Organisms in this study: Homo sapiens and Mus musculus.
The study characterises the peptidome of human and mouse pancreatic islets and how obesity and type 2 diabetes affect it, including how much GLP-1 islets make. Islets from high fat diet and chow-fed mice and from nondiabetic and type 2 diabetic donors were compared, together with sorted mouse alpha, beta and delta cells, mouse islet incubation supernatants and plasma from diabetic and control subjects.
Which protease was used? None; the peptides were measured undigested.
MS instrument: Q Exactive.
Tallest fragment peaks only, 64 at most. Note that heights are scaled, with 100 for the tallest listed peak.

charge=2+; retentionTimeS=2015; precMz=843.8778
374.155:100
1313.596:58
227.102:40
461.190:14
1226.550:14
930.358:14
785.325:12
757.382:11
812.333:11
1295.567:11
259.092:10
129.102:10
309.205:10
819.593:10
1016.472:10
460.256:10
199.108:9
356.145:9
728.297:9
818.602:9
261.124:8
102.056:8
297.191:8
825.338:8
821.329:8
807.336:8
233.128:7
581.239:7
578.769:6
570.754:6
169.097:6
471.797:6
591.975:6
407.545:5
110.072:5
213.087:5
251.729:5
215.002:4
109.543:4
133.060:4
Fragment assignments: E immonium at 102.056 | internal PA at 169.097 | internal PE-28 at 199.108 | internal PE at 227.102 | a2 at 233.128 | y2-18 at 259.092 | b2 at 261.124 | internal PAK at 297.191 | y3-18 at 356.145 | y3 at 374.155 | b4 at 460.256 | y4 at 461.190 | b7 at 757.382 | y9 at 930.358 | b12 at 1226.550 | b13-18 at 1295.567 | b13 at 1313.596
Interpretation: YPAKPEAPGEDASPEE
Confidence: 0.90
PTMs: none | Calculated mass: 1685.7421 Da | Precursor mass error: -0.6 ppm | Explained intensity: 67% | Bonds covered: 5 of 15 | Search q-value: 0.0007 | Protein match: Peptide YY (Pyy, Q9EPS2) | Species: Mus musculus | Observed mass: 1685.741 Da